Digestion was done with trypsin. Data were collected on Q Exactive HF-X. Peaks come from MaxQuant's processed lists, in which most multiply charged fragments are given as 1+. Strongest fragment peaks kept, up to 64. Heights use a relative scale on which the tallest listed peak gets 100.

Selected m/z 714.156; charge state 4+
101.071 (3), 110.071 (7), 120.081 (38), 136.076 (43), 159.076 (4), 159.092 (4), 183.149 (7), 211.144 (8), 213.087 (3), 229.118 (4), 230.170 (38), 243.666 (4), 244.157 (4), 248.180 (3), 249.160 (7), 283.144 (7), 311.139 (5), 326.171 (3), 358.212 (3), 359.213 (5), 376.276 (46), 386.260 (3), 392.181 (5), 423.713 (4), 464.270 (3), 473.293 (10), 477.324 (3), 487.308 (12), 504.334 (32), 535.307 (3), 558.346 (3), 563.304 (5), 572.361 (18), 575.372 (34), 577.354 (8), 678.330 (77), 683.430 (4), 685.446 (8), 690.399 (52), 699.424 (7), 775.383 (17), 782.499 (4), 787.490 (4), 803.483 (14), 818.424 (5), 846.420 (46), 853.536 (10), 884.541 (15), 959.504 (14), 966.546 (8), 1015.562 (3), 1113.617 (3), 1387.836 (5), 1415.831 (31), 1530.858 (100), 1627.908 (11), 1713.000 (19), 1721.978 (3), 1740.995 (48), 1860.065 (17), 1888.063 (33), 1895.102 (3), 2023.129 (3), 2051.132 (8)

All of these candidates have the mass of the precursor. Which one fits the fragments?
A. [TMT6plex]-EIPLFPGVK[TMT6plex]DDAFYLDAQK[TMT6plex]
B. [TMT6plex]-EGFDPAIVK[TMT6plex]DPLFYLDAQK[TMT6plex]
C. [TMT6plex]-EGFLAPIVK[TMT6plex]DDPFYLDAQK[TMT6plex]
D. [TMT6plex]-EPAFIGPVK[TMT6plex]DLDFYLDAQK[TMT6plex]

Option: B; peptide: [TMT6plex]-EGFDPAIVK[TMT6plex]DPLFYLDAQK[TMT6plex].

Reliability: 0.99
Peak assignments: [(101.071, "imm Q"), (120.081, "imm F"), (136.076, "imm Y"), (183.149, "int. PL-CO"), (211.144, "int. PL"), (213.087, "int. DP"), (229.118, "int. LD"), (230.170, "tag ion"), (244.157, "y2-NH3^2"), (283.144, "int. FY-CO"), (311.139, "int. FY"), (326.171, "int. DPL"), (358.212, "int. PLF"), (359.213, "b1"), (376.276, "y1"), (392.181, "int. YLD"), (473.293, "int. K[TMT6plex]D"), (487.308, "y2-NH3"), (504.334, "y2"), (535.307, "a3"), (558.346, "y3-NH3"), (563.304, "b3"), (572.361, "int. VK[TMT6plex]D"), (575.372, "y3"), (678.330, "b4"), (683.430, "int. K[TMT6plex]DPL"), (685.446, "int. IVK[TMT6plex]D"), (690.399, "y4"), (775.383, "b5"), (803.483, "y5"), (818.424, "a6"), (846.420, "b6"), (853.536, "int. PAIVK[TMT6plex]D"), (959.504, "b7"), (966.546, "y6"), (1113.617, "y7"), (1387.836, "a9"), (1415.831, "b9"), (1530.858, "b10"), (1627.908, "b11"), (1713.000, "a12"), (1740.995, "b12"), (1860.065, "a13"), (1888.063, "b13"), (1895.102, "y12"), (2023.129, "a14"), (2051.132, "b14")]